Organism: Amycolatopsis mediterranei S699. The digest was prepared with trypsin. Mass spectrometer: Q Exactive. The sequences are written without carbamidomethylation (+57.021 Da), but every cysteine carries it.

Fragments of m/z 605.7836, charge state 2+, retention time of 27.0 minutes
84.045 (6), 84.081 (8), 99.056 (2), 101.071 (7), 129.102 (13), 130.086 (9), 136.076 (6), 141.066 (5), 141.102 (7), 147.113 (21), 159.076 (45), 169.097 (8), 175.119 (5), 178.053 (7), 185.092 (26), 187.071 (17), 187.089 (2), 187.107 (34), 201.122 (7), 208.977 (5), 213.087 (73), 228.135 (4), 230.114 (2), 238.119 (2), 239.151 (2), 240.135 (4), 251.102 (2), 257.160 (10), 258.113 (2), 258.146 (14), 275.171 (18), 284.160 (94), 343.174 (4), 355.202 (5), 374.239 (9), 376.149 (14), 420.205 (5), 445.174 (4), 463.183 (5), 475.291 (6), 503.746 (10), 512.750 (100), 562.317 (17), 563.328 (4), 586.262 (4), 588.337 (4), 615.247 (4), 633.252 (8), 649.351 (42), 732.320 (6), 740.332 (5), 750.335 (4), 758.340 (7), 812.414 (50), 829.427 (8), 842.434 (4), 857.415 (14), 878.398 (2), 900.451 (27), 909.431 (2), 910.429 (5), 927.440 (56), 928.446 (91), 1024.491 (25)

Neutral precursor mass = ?
Result 1209.553 Da; calc: (m/z − 1.00728) × 2.

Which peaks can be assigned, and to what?
* 84.045 = imm Q-NH3
* 84.081 = imm K-NH3
* 101.071 = imm Q
* 129.102 = y1-H2O
* 130.086 = y1-NH3
* 136.076 = imm Y
* 141.102 = int(AP-CO)
* 147.113 = y1
* 159.076 = a2
* 169.097 = int(AP)
* 185.092 = int(PD-CO)
* 187.071 = b2
* 201.122 = int(TV)
* 213.087 = int(PD)
* 228.135 = int(VQ)
* 251.102 = int(YS)
* 257.160 = y2-H2O
* 258.146 = y2-NH3
* 275.171 = y2
* 374.239 = y3
* 376.149 = int(PDY)
* 463.183 = int(PDYS)
* 475.291 = y4
* 503.746 = y9-H2O++
* 512.750 = y9++
* 562.317 = y5
* 649.351 = y6
* 812.414 = y7
* 909.431 = y8-H2O
* 927.440 = y8
* 1024.491 = y9

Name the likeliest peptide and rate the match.
  DAPDYSSTVQK (99%)
Probably mixed in: RADQDATVAPPA, 2+, precursor 606.30. Ions: y2 187.107, y3 284.160, b3 343.174, b7 758.340, b8 857.415, b9 928.446